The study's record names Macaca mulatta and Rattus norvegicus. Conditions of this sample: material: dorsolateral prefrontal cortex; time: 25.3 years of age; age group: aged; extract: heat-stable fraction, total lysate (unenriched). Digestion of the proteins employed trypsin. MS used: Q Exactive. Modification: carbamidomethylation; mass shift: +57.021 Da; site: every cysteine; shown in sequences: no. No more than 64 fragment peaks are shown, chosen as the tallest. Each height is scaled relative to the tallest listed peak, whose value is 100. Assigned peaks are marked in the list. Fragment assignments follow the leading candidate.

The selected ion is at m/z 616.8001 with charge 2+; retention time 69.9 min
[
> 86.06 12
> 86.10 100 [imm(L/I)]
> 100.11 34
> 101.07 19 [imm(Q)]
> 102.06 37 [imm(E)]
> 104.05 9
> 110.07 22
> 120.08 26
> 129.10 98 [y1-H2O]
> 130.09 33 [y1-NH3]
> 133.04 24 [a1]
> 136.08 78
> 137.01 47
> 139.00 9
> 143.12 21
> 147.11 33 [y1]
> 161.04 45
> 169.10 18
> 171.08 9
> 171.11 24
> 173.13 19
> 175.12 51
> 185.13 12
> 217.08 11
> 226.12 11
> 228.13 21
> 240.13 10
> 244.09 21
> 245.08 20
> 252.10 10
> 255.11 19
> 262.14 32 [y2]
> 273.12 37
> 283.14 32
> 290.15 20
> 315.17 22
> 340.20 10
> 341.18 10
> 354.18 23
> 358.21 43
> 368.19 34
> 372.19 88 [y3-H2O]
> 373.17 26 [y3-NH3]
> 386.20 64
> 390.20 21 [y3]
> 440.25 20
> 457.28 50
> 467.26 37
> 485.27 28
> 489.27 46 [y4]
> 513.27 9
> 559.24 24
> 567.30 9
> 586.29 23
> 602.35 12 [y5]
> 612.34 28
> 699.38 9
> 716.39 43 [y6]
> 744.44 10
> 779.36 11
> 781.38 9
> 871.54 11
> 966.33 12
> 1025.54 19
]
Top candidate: CENLNIVQDK
Posterior probability: 0.75
Not ruled out: CENLNLVQDK, 0.25
The sequence fits with Ile and with Leu.